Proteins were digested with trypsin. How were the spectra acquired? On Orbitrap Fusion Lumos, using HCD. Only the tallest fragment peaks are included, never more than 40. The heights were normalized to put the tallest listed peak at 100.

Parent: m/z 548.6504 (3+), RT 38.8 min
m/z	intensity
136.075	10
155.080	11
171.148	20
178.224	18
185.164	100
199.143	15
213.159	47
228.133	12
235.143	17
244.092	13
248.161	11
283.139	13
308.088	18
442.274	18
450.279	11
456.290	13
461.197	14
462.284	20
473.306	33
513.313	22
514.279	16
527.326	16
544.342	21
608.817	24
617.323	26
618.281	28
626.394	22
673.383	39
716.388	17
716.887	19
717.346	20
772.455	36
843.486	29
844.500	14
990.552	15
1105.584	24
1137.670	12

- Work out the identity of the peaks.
  - 171.15: internal VV-CO
- 185.16: a2
- 199.14: internal VV
- 213.16: b2
- 228.13: internal VQ
- 244.09: internal QD
- 248.16: y2
- 473.31: y4
- 544.34: y5
- 608.82: y11-NH3²⁺
- 617.32: y11²⁺
- 673.38: y6
- 716.39: y13²⁺
- 716.89: y13²⁺ M+1
- 772.46: y7
- 843.49: y8
- 990.55: y9
- 1105.58: y10

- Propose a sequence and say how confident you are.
  LVVVQDFAVEAPKTK (near certain, 99%)

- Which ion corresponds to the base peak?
  The ion a2 accounts for m/z 185.164: the first 2 residues (LV), charge 1+, minus CO.

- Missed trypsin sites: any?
  1, after K13.

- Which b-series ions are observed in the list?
  b2.